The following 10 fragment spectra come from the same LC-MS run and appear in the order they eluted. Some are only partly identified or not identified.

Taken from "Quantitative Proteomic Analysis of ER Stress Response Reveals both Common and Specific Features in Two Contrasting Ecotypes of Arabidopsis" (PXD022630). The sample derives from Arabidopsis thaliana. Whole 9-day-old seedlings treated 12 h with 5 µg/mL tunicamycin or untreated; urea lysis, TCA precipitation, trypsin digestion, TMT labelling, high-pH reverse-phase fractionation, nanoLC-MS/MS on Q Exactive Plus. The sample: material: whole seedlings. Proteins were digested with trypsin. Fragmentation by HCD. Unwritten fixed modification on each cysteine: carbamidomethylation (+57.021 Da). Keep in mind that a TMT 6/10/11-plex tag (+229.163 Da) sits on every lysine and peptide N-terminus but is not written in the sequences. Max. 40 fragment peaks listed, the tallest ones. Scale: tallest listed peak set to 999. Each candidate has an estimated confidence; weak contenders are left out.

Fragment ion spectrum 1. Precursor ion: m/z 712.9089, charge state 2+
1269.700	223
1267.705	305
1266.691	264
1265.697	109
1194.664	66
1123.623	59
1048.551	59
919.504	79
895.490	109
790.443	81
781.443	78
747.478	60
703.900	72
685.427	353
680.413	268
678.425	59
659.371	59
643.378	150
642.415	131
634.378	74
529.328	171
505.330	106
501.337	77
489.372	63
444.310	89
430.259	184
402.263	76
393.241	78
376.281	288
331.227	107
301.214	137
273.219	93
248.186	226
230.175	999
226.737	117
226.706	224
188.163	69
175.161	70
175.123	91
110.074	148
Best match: AEVNFEEK via the M+1 peak [confident]
Peak labels: cleaved tag (230.175), a1+ (273.219), b1+ (301.214), y1+ (376.281), a2+ (402.263), b2+ (430.259), a3+ (501.337), y2+ (505.330), b3+ (529.328), y3+ (634.378), b4+ (643.378), precursor-NH3++ (703.900), y4+ (781.443), b5+ (790.443), y5+ (895.490), b6+ (919.504), b7+ (1048.551), y7+ (1123.623)

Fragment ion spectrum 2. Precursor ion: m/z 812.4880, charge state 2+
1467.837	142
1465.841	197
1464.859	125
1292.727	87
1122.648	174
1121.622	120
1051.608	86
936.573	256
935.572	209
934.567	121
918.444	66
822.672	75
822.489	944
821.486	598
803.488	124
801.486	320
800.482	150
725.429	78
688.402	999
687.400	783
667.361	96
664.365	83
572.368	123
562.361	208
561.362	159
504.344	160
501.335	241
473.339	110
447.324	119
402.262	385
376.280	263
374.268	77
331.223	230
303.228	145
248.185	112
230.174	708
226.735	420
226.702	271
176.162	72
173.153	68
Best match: TAVADIPYGGAK via the M+3 peak [confident]
Peak labels: cleaved tag (230.174), a1+ (303.228), b1+ (331.223), a2+ (374.268), y1+ (376.280), b2+ (402.262), y2+ (447.324), a3+ (473.339), b3+ (501.335), y3+ (504.344), y4+ (561.362), y4+ isotope (562.361), b4+ (572.368), b5+ (687.400), b5+ isotope (688.402), b6+ (800.482), b6+ isotope (801.486), y6+ (821.486), y6+ isotope (822.489), y7+ (934.567), y7+ isotope (935.572), y7+ 2nd isotope (936.573)

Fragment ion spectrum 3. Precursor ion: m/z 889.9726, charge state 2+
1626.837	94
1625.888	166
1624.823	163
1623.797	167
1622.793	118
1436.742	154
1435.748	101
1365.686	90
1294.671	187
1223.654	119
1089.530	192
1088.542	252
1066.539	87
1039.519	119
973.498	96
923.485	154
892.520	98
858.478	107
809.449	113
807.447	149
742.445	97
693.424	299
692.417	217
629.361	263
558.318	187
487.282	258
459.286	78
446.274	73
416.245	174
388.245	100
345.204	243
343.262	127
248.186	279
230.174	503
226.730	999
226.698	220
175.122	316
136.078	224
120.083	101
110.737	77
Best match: DAAAAIDDDYLGAIR [confident]
Peak labels: imm. Y (136.078), y1+ (175.122), cleaved tag (230.174), b1+ (345.204), a2+ (388.245), b2+ (416.245), a3+ (459.286), b3+ (487.282), b4+ (558.318), b5+ (629.361), y6+ (692.417), b6+ (742.445), y7+ (807.447)

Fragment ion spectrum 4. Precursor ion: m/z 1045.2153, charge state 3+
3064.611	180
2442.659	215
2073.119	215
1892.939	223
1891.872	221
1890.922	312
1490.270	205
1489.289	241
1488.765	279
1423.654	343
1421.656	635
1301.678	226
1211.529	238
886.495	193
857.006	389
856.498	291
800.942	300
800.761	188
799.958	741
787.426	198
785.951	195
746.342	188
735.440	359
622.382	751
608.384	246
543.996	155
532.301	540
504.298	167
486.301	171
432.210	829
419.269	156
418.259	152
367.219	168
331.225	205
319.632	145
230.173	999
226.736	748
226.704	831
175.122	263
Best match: TSNPGTVKPEELPICSFAAAGDCPR via the M+1 peak [confident]
Peak labels: y1+ (175.122), cleaved tag (230.173), b1+ (331.225), b2+ (418.259), y3+ (432.210), a3+ (504.298), b3+ (532.301), b8++ (622.382), b10++ (735.440), y7+ (746.342), b6+ (787.426), b11++ (799.958), b12++ (856.498), b12++ isotope (857.006), b7+ (886.495), y11+ (1211.529), y13+ (1421.656)

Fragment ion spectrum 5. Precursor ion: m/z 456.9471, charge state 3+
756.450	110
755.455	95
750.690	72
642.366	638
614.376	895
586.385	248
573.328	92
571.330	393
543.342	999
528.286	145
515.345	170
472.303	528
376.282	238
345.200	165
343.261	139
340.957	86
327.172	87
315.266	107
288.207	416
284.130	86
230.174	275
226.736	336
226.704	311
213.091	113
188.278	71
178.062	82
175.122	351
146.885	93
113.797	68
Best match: LEAALAAT[-18.0106]EIR [likely] or LEAALAATE[-18.0106]IR [unlikely]
Same sequence; the site is what is uncertain.
Peak labels (top candidate): y1+ (175.122), internal-T[-18.0106]E (213.091), cleaved tag (230.174), internal-AT[-18.0106]E (284.130), y2+ (288.207), a1+ (315.266), b1+ (343.261), b2+ (472.303), a3+ (515.345), b3+ (543.342), y5+ (571.330), a4+ (586.385), b4+ (614.376), y6+ (642.366), y7+ (755.455)

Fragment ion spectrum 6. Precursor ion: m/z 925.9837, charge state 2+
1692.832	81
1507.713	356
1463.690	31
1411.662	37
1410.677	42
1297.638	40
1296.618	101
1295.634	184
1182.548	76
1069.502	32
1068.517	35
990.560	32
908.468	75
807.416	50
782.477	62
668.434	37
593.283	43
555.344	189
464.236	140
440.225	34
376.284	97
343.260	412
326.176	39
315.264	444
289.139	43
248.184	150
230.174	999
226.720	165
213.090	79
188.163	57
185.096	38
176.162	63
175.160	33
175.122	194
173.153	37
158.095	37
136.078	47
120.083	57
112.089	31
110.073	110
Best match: LPDLNCTTIESAMR via the M+1 peak [confident]
Peak labels: imm. R-NH3 (112.089), y1-NH3+ (158.095), y1+ (175.122), internal-PD-CO (185.096), internal-PD (213.090), cleaved tag (230.174), y2-NH3+ (289.139), a1+ (315.264), internal-PDL (326.176), b1+ (343.260), internal-PDLN (440.225), y4+ (464.236), b3+ (555.344), y5+ (593.283), b4+ (668.434), b5+ (782.477), y7+ (807.416), y8+ (908.468), y10+ (1182.548), y11+ (1295.634), y11+ isotope (1296.618), y11+ 2nd isotope (1297.638), y12+ (1410.677), y12+ isotope (1411.662), y13+ (1507.713)

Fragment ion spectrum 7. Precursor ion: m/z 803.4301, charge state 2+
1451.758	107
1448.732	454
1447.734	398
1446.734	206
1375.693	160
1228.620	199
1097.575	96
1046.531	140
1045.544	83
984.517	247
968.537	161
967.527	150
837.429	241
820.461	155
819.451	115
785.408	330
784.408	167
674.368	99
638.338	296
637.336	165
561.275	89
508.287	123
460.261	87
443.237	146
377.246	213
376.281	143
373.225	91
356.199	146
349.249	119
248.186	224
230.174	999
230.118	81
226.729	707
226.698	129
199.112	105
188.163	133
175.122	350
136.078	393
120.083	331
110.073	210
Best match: FMEFPYVSPTR via the M+3 peak [confident]
Peak labels: imm. F (120.083), imm. Y (136.078), y1+ (175.122), cleaved tag (230.174), a1+ (349.249), y3-NH3+ (356.199), y3+ (373.225), b1+ (377.246), y4-NH3+ (443.237), y4+ (460.261), b2+ (508.287), b3+ (637.336), b3+ isotope (638.338), b4+ (784.408), b4+ isotope (785.408), y7+ (819.451), y7+ isotope (820.461)

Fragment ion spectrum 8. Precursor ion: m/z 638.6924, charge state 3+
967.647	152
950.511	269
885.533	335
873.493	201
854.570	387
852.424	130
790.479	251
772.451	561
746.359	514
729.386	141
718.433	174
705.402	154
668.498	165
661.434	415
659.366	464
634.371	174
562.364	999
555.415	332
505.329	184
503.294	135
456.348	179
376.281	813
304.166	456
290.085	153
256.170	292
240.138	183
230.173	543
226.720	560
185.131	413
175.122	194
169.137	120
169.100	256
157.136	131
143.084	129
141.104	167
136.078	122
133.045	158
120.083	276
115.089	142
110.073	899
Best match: ILVIEGLHPM[+15.9949]FDER [probable]
Peak labels: imm. H (110.073), imm. F (120.083), y1+ (175.122), cleaved tag (230.173), y2+ (304.166), b2+ (456.348), b3+ (555.415), b4+ (668.498), y6-CH4SO+ (746.359), b6+ (854.570), b7+ (967.647)

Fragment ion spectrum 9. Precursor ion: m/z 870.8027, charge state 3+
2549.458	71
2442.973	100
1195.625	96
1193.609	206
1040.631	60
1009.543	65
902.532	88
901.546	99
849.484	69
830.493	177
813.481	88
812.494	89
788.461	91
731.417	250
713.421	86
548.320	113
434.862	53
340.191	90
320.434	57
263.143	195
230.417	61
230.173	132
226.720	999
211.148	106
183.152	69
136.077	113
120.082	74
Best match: VESVSVPLEVM[+15.9949]PSGQFEPLYR via the M+2 peak [probable]
Peak labels: imm. F (120.082), imm. Y (136.077), cleaved tag (230.173), internal-PLE (340.191), y4+ (548.320), b5-H2O+ (713.421), b5+ (731.417), b6-H2O+ (812.494), b6+ (830.493), y8+ (1009.543), b8+ (1040.631), y10+ (1193.609)

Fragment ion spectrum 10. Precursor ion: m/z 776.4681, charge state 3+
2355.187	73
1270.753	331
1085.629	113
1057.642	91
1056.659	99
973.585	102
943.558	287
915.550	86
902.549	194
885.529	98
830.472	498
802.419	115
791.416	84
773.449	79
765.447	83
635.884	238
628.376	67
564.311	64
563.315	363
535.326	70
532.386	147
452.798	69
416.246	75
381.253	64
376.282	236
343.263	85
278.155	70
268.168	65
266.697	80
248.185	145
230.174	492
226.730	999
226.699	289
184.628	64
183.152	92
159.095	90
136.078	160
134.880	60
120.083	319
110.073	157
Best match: EGFPLGIIPSLAPASDKR via the M+1 peak [confident]
Peak labels: imm. F (120.083), cleaved tag (230.174), y2++ (266.697), internal-PLG (268.168), internal-PLGI (381.253), b2+ (416.246), y2+ (532.386), a3+ (535.326), b3+ (563.315), b3+ isotope (564.311), y10++ (635.884), b5+ (773.449), b6+ (830.472), y6-NH3+ (885.529), y6+ (902.549), b7+ (943.558), y7+ (973.585), b8+ (1056.659), y10+ (1270.753)